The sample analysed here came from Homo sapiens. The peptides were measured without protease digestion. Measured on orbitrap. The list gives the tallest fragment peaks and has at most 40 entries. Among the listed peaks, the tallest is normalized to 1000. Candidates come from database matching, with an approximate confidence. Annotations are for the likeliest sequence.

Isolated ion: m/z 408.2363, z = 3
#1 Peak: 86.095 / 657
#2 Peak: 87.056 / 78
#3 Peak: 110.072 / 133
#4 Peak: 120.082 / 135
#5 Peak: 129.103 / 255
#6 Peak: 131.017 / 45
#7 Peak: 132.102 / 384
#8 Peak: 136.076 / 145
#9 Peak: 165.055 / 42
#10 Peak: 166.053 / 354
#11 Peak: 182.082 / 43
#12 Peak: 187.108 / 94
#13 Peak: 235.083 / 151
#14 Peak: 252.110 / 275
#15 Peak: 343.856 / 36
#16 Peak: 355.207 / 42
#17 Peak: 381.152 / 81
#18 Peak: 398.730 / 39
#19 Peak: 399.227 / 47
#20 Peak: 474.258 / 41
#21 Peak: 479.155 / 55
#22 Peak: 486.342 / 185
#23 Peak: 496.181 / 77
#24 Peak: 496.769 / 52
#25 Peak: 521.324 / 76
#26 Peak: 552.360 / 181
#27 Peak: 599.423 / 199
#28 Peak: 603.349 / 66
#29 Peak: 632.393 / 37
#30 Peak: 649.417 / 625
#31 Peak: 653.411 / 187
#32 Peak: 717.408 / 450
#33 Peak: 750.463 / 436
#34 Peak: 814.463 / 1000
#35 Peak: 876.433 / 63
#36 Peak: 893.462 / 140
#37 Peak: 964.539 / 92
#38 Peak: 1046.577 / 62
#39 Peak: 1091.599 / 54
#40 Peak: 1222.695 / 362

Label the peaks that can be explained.
- 132.102: y1 +L
- 486.342: y4 +RVV
- 599.423: y5 +I
- 252.110: b2 +NH
- 381.152: b3 +E
- 496.181: b4 +D
- 893.462: b7 +KIR
- 496.769: b8^2+ +V
- 1091.599: b9 +V
- 235.083: b2-NH3
- 479.155: b4-NH3
- 876.433: b7-NH3
- 87.056: a1
- 1222.695: prec
- 86.095: imm(L/I)
- 110.072: imm(H)

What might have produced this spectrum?
NHEDKIRVVL
Confidence: 99%

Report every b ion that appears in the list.
b2, b3, b4, b7, b8 and b9.

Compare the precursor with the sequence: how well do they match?
The calculated value is m/z 408.2349, and the resulting error is +3.3 ppm.